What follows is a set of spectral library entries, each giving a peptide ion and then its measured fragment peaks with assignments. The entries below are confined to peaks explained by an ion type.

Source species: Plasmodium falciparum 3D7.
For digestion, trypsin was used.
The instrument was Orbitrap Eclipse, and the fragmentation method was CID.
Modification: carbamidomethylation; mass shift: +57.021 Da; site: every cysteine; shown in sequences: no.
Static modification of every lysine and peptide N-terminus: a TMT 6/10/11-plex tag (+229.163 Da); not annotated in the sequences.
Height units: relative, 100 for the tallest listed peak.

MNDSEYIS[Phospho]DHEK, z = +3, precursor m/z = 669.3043
230.170 15.4 = intact tag | 321.692 31.7 = y3 2+ | 376.276 59.8 = y1 | 379.206 6.8 = y4 2+ | 413.717 26.6 = y5-H3PO4 2+ | 470.259 23.4 = y6-H3PO4 2+
505.319 62.7 = y2 | 551.791 66.5 = y7-H3PO4 2+ | 590.281 70.8 = b3 | 616.314 16.9 = y8-H3PO4 2+ | 625.349 7.5 = y3-NH3 | 642.378 15.8 = y3
659.828 40.2 = y9-H3PO4 2+ | 660.331 50.2 = y9-H3PO4 2+ isotope | 677.314 7.6 = b4 | 702.310 20.5 = b10-H3PO4 2+ | 702.812 24.6 = b10-H3PO4 2+ isotope | 708.818 9.7 = y9 2+
709.319 12.2 = y9 2+ isotope | 757.405 7.4 = y4 | 766.831 16.0 = b11-H3PO4 2+ | 767.333 25.5 = b11-H3PO4 2+ isotope | 806.357 100.0 = b5 | 826.427 42.7 = y5-H3PO4
939.512 10.5 = y6-H3PO4 | 969.420 46.3 = b6 | 1082.505 15.0 = b7 | 1151.527 6.7 = b8-H3PO4 | 1266.554 21.4 = b9-H3PO4
Confidence: near certain, 99%

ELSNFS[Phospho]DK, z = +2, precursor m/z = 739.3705
230.170 14.1 = intact tag | 331.218 7.3 = a1 | 359.213 19.8 = b1 | 376.276 77.4 = y1 | 472.297 18.8 = b2 | 491.302 12.6 = y2
559.329 15.1 = b3 | 560.325 11.2 = y3-H3PO4 | 673.372 13.6 = b4 | 707.393 12.5 = y4-H3PO4 | 730.366 36.2 = precursor-H2O 2+ | 730.857 12.9 = precursor-NH3 2+
820.443 11.3 = b5 | 821.436 13.9 = y5-H3PO4 | 889.461 17.8 = b6-H3PO4 | 908.468 25.9 = y6-H3PO4 | 1004.489 100.0 = b7-H3PO4 | 1006.452 4.3 = y6
1021.552 31.6 = y7-H3PO4 | 1102.466 14.6 = b7 | 1119.526 4.8 = y7
Confidence: near certain, 99%

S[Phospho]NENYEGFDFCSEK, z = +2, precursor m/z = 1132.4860
376.276 17.1 = y1 | 542.278 7.7 = b3-H3PO4 | 592.352 10.6 = y3 | 656.321 7.3 = b4-H3PO4 | 752.383 14.8 = y4 | 754.298 8.0 = b4
819.385 9.0 = b5-H3PO4 | 881.441 9.8 = y5-H2O | 899.450 100.0 = y5 | 917.361 7.8 = b5 | 948.427 25.8 = b6-H3PO4 | 1005.444 7.7 = b7-H3PO4
1006.448 9.1 = b7-H3PO4 isotope | 1014.477 25.6 = y6 | 1046.405 26.8 = b6 | 1152.520 7.8 = b8-H3PO4 | 1153.521 7.8 = b8-H3PO4 isotope | 1161.545 7.1 = y7
1218.568 52.8 = y8 | 1219.571 75.2 = y8 isotope | 1267.544 39.2 = b9-H3PO4 | 1268.546 55.0 = b9-H3PO4 isotope | 1347.609 16.7 = y9 | 1348.614 27.1 = y9 isotope
1365.521 27.2 = b9 | 1366.525 35.7 = b9 isotope | 1510.675 11.3 = y10 | 1624.716 9.1 = y11 | 1736.749 8.3 = y12-NH3
Confidence: near certain, 99%

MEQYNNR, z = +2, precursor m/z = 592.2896
230.170 13.6 = intact tag | 272.135 3.9 = y2-NH3 | 333.216 6.0 = a1 | 361.211 13.4 = b1 | 386.178 4.2 = y3-NH3 | 403.205 2.9 = y3
462.259 5.3 = a2 | 490.254 38.4 = b2 | 566.267 7.8 = y4 | 583.285 29.7 = precursor-H2O 2+ | 583.777 100.0 = precursor-NH3 2+ | 618.312 32.6 = b3
677.301 4.6 = y5-NH3 | 694.327 34.5 = y5 | 753.381 3.8 = a4 | 763.365 2.5 = b4-H2O | 764.350 2.4 = b4-NH3 | 781.376 27.0 = b4
823.370 28.0 = y6 | 895.418 26.2 = b5 | 981.466 3.5 = a6 | 992.434 3.0 = b6-NH3 | 1009.459 25.3 = b6
Confidence: near certain, 99%